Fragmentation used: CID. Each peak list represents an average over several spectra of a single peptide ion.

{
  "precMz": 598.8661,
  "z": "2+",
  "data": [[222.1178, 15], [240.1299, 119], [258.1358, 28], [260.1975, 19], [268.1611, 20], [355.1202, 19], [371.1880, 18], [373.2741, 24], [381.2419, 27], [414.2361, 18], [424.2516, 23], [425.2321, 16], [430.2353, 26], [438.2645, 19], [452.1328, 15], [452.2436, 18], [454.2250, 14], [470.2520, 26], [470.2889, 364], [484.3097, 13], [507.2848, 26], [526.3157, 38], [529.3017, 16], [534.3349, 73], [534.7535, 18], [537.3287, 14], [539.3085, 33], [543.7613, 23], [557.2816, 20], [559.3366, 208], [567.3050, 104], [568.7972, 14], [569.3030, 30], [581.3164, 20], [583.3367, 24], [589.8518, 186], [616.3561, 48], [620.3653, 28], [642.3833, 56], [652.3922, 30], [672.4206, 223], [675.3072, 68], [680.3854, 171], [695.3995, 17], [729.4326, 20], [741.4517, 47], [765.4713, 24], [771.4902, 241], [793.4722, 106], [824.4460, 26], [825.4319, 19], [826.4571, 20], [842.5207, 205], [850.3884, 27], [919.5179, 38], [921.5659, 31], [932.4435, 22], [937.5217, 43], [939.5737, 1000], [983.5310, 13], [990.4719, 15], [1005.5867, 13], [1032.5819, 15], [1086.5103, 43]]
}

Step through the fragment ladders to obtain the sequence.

Neutral precursor mass: 1195.718 Da, from m/z 598.8661 at charge 2+.

Stepping through the y ions from the C-terminus, beginning from water plus a proton (19.018):
y2 260.1975: +241.1797 = a gap, perhaps K + L/I
y3 373.2741: +113.0766 = L/I
y 559.3366: +186.0625 = a gap, perhaps W, or A + D, or E + G
y 672.4206: +113.0840 = L/I
y 771.4902: +99.0696 = V
y 842.5207: +71.0305 = A
y 939.5737: +97.0530 = P
Last y -> MH+ (whole peptide): 257.15 = a gap, perhaps E + K, or R + T

b ladder from the N-terminus, baseline proton = 1.007:
b2 258.1358: +257.1285 = a gap, perhaps A + W, or E + K
b 695.3995: +437.2637 = residues left unassigned
b 824.4460: +129.0465 = E
b 937.5217: +113.0757 = L/I
Gap from the last b ion to MH+ - H2O: 241.19 = a gap, perhaps K + L/I

Across the two ladders, b 695.3995 to the complement of y 559.3366: 57.00 = G

Partial sequence: [257.1285]PAVLGEL[241.1797]. L stands for leucine or isoleucine, which have the same mass.

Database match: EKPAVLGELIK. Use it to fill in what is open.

257.1285 Da is EK, whose residues add up to 257.138.
241.1797 Da is IK, whose residues add up to 241.179.
Its calculated mass is 1195.718 Da, and the precursor gives 1195.718.

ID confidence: 99%
Labelled peaks: 240.1299 is b2-18 | 258.1358 is b2 | 260.1975 is y2 | 268.1611 is internal-PAV | 373.2741 is y3 | 381.2419 is internal-PAVL | 438.2645 is internal-PAVLG | 470.2889 is y9^2 | 484.3097 is y4-18 | 507.2848 is b5-18 | 534.3349 is y10^2 | 559.3366 is y5 | 567.3050 is internal-PAVLGE | 589.8518 is p-18^2 | 620.3653 is b6-18 | 672.4206 is y6 | 695.3995 is b7 | 771.4902 is y7 | 824.4460 is b8 | 842.5207 is y8 | 919.5179 is b9-18 | 921.5659 is y9-18 | 937.5217 is b9 | 939.5737 is y9 | 1032.5819 is b10-18